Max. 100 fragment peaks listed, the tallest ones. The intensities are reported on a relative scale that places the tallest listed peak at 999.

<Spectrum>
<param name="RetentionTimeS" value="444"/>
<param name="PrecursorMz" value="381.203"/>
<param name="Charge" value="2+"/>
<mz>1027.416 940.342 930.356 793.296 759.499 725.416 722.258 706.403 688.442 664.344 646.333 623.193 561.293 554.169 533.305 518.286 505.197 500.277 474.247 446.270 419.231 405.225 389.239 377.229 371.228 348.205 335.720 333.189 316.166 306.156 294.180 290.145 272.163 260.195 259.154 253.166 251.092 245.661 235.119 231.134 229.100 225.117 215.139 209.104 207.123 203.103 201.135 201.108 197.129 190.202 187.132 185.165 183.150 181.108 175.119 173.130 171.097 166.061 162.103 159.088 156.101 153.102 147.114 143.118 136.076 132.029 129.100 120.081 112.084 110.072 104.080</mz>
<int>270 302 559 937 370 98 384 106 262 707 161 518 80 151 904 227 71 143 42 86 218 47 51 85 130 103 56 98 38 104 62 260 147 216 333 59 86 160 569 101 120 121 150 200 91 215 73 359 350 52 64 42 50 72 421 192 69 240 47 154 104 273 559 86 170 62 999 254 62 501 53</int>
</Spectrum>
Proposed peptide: PMSLTGR, very strong
Modifications: none
Formula: C31H56N10O10S
Theoretical neutral mass: 760.3902 Da
Share of listed intensity explained: 18%
Bond coverage: 5 of 6
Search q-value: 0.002
Residues whose order the peaks leave open: T5-G6
Peaks accounted for: 175.12 (y1) | 201.11 (a2) | 229.10 (b2) | 333.19 (y3) | 446.27 (y4) | 533.31 (y5) | 646.33 (y6-H2O) | 664.34 (y6)

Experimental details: The sample was digested using trypsin.